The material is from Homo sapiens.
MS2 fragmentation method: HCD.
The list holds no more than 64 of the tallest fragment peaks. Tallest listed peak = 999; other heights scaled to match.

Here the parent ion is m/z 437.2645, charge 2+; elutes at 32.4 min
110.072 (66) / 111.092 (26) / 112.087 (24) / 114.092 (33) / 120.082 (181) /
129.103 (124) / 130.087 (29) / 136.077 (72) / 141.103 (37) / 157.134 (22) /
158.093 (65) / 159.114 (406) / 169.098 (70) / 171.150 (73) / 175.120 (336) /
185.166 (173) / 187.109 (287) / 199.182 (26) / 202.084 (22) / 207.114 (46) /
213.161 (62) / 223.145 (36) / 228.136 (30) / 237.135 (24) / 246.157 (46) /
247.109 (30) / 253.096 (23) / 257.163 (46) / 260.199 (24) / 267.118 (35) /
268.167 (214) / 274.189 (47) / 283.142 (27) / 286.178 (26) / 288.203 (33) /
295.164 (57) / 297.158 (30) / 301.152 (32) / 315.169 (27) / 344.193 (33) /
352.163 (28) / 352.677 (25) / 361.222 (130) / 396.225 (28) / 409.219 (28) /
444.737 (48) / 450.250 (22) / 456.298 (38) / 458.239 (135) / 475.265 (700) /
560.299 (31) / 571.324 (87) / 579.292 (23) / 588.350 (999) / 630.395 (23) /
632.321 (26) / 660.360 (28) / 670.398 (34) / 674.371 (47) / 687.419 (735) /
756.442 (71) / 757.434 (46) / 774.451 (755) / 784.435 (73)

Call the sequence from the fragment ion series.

The precursor sits at m/z 437.2645 with charge 2+, so the neutral mass is 872.514 Da.

y series, read from the C-terminus, beginning at water plus a proton (19.018):
y1 175.120: +156.102 = R
y2 274.189: +99.069 = V
y3 361.222: +87.033 = S
y4 475.265: +114.043 = N
y5 588.350: +113.085 = L/I
y6 687.419: +99.069 = V
y7 774.451: +87.032 = S
Delta mass, final y ion to intact peptide (MH+): 99.07 = V

b ladder (N-terminus first), start = proton (1.007):
b2 187.109: +186.102 = a gap consistent with S + V
b3 286.178: +99.069 = V

VSVLNSVR matches; calculated mass 872.508 Da. The ladders do not distinguish L from I.

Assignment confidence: 0.99
Peak labels:
175.120 y1
274.189 y2
361.222 y3
475.265 y4
588.350 y5
687.419 y6
774.451 y7
187.109 b2
286.178 b3
158.093 y1-NH3
257.163 y2-NH3
344.193 y3-NH3
458.239 y4-NH3
571.324 y5-NH3
670.398 y6-NH3
756.442 y7-H2O
169.098 b2-H2O
268.167 b3-H2O
159.114 a2
185.166 int VL-CO
202.084 int NS
213.161 int VL
228.136 int LN
283.142 int NSV-H2O
297.158 int LNS-H2O
301.152 int NSV
315.169 int LNS
112.087 immonium R-NH3